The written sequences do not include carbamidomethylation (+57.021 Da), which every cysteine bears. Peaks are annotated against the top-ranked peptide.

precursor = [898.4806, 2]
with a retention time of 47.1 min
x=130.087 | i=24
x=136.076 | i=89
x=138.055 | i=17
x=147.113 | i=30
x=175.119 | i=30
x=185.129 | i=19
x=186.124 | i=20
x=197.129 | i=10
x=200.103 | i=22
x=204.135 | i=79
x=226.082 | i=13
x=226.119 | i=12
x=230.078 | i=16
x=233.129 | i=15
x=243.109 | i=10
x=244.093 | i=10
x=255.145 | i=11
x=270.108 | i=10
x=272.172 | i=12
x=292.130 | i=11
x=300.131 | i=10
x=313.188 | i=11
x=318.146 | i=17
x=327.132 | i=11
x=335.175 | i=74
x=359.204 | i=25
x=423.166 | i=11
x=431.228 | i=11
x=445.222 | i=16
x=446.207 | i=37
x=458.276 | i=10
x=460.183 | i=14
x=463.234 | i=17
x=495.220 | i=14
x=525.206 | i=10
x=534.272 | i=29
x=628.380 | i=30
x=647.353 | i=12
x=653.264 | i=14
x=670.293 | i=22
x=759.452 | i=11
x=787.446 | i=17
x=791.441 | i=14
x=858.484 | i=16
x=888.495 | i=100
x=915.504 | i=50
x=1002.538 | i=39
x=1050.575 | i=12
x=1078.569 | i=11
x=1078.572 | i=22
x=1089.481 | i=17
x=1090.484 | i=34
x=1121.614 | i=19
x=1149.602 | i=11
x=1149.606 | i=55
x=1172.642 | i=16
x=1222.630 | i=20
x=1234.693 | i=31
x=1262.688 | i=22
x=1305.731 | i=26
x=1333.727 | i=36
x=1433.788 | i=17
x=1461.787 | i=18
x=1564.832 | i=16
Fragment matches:
mz,ion
147.113,y1 +K
204.135,y2 +G
335.175,y3 +M
463.234,y4 +Q
534.272,y5 +A
647.353,y6 +L
787.446,b7
858.484,b8 +A
915.504,b9 +G
1078.569,b10 +Y
1149.606,b11 +A
1262.688,b12 +L
1333.727,b13 +A
1461.787,b14 +Q
130.087,y1-NH3
186.124,y2-H2O
318.146,y3-NH3
445.222,y4-H2O
446.207,y4-NH3
759.452,a7
1050.575,a10
1121.614,a11
1234.693,a12
1305.731,a13
1433.788,a14
185.129,AI internal
200.103,AQ internal
292.130,AGY internal
313.188,LAQ internal
136.076,Imm-Y
Leading candidate: RPYSVAIAGYALAQMGK 99%
PTMs: none | Theoretical neutral mass: 1794.9451 Da | Precursor error: +0.9 ppm | Matched intensity: 57% | Cleavages seen: 10 of 16 | From protein: Complement C3 (C3, A0A9L0RG95) | Species: Equus caballus | Residues whose order the peaks leave open: R1-I7
Probable second peptide in the scan: AGGGGAGNQPQGPDASAEGLNPYGLVSPR, charge 3, m/z 898.77; its peaks: y1 175.119, b4 243.109, y2 272.172, b5 300.131, y3 359.204, y6 628.380, b9 670.293, y7 791.441, y8 888.495, y9 1002.538, y11 1172.642

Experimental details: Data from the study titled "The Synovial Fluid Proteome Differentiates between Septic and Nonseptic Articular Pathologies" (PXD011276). Taxon: Equus caballus. Recorded for this sample: material: synovial fluid; health: healthy; collection: post mortem, abattoir; extract: ProteoMiner low-abundance protein enrichment, on-bead tryptic digest. The sample was digested using trypsin. MS used: Q Exactive.